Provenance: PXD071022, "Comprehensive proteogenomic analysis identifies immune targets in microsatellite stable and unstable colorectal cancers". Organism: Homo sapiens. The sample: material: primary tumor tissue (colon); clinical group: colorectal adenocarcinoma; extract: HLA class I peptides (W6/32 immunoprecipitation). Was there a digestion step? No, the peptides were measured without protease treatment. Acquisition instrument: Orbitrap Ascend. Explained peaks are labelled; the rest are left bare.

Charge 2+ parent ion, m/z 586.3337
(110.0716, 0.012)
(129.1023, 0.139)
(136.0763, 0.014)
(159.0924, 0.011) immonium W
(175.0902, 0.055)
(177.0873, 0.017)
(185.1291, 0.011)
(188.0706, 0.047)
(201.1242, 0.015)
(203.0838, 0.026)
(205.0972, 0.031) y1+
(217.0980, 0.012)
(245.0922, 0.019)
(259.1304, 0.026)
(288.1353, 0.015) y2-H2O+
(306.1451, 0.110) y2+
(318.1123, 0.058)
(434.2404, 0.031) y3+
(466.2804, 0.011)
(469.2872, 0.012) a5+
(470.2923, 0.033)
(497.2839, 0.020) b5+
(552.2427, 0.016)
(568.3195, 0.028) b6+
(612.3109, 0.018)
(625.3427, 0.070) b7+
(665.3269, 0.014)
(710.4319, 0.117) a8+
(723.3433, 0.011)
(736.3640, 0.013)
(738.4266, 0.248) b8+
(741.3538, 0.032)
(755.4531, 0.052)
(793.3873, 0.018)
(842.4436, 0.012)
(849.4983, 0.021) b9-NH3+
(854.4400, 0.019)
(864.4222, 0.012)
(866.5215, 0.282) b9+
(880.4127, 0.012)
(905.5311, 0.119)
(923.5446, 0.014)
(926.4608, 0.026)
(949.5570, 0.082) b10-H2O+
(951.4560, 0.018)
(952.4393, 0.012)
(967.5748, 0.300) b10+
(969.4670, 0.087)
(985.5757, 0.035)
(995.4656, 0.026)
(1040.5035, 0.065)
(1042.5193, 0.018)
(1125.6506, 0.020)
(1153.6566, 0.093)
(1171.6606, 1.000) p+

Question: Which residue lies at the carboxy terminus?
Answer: Tryptophan, i.e. W.

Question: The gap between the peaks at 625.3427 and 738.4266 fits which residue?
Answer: The separation is 113.0839, consistent with leucine or isoleucine (L/I) at residue mass 113.0841.

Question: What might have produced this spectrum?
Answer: RSGPVAGIKTW
Assignment confidence: near certain, 99%
Next best: none
Likely interfering peptide: MADLEGHLQSA (2+), giving y2+ 177.0873, b2+ 203.0838, b3+ 318.1123, y6+ 612.3109, y7+ 741.3538, y8+ 854.4400, y9+ 969.4670, b9+ 995.4656, y10+ 1040.5035